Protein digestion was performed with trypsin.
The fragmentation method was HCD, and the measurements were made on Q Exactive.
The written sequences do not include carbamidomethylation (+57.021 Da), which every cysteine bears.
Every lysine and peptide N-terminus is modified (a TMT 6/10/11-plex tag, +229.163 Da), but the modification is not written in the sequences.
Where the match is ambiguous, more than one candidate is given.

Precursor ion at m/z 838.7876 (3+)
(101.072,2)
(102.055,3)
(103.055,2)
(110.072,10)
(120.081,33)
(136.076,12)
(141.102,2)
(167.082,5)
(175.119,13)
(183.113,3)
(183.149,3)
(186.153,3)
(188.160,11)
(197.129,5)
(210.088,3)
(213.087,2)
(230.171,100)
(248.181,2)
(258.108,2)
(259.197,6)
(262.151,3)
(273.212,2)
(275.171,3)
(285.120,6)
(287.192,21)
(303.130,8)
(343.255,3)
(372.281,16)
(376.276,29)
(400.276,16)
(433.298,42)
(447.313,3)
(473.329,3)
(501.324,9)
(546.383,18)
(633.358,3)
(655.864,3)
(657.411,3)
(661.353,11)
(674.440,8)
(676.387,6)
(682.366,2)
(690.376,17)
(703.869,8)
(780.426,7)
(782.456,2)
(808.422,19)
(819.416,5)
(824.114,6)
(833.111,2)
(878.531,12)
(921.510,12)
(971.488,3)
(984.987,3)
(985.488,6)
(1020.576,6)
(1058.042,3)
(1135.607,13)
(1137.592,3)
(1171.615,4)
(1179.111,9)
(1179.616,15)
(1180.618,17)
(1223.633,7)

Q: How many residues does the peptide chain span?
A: A total of 18 residues.

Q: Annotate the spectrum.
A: 101.072: immonium Q, 102.055: immonium E, 120.081: immonium F, 230.171: whole tag, 259.197: a1, 287.192: b1, 372.281: a2, 376.276: y1, 400.276: b2, 433.298: y2, 473.329: a3, 501.324: b3, 546.383: y3, 633.358: a4, 657.411: y4-NH3, 661.353: b4, 674.440: y4, 690.376: y10²⁺, 703.869: b10²⁺, 780.426: a5, 808.422: b5, 833.111: precursor-NH3³⁺, 878.531: y6, 921.510: b6, 984.987: b15²⁺, 985.488: b15²⁺+i, 1020.576: b7, 1058.042: y16²⁺, 1135.607: b8

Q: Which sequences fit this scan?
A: GITCFLVDRDTEGFQIGK - firm

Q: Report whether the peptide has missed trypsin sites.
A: Count: 1. Location: after R9.

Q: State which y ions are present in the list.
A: y1, y2, y3, y4, y6, y10 and y16.

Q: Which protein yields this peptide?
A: Short/branched chain specific acyl-CoA dehydrogenase, mitochondrial (Acadsb, Q9DBL1), residues 231 to 248.

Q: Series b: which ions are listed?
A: b1, b2, b3, b4, b5, b6, b7, b8, b10 and b15.